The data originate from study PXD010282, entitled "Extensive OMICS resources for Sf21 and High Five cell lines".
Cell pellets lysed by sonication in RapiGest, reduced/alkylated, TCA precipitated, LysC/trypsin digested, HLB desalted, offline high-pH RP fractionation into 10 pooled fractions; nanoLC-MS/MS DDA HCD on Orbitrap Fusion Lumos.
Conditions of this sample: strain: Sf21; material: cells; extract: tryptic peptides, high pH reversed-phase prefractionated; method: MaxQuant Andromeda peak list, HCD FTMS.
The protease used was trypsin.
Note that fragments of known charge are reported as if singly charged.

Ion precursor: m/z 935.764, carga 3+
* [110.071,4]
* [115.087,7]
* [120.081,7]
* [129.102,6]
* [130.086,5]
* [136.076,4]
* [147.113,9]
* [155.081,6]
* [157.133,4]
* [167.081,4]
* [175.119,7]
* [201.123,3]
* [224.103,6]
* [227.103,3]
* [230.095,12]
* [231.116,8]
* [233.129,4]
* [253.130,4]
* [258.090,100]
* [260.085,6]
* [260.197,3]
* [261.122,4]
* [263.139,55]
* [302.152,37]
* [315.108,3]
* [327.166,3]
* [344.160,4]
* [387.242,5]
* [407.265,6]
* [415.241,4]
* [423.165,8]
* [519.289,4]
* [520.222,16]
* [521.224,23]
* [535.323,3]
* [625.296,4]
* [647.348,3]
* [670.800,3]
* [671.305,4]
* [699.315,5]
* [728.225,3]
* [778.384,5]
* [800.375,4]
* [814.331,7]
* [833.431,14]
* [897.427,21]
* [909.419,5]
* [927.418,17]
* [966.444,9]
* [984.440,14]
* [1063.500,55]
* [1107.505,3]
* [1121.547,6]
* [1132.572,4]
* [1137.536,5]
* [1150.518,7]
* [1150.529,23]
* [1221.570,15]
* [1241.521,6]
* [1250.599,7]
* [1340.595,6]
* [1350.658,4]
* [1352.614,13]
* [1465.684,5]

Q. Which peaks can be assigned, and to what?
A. y10 (1063.500), y11 (1150.529), b8 (927.418), y12 (1221.570), b9 (984.440), y13 (1352.614), y9 (966.444), b7 (814.331), y1 (175.119), Imm-F (120.081), b11 (1241.521), b12 (1340.595), b6 (699.315), y8 (909.419), y7 (778.384), y14 (1465.684), Imm-H (110.071), b12(2+) iso1 (671.305), y5 (519.289), b12(2+) (670.800), y6 (647.348)

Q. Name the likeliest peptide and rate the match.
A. GIDHFEDIGPC[+57.0215]VIMASPGMMQSGLSR
ID confidence: 0.99